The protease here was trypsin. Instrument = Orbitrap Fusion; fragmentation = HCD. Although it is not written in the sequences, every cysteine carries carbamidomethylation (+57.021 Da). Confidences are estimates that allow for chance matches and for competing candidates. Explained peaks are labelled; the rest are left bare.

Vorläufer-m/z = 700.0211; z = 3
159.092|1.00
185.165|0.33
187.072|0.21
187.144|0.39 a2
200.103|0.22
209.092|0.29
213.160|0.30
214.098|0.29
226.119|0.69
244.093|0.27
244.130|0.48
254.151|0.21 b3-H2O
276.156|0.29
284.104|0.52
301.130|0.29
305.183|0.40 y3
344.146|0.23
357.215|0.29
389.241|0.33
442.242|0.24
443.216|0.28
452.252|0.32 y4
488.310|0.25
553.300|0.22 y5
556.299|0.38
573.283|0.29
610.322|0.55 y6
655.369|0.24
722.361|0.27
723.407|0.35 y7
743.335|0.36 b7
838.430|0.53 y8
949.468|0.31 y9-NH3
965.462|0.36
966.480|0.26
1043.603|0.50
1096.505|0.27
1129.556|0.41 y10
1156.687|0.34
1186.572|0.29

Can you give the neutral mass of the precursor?
The value is 2097.041 Da, the product of (m/z − 1.00728) and 3.

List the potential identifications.
TLGNNQDIIYQDLGTFGTK - 99%
Probable co-eluting peptide: DKIDDIVLVIEK/2 at m/z 700.41, with 244.130 = b2 | 276.156 = y2 | 357.215 = b3 | 389.241 = y3 | 488.310 = y4 | 1043.603 = y9 | 1156.687 = y10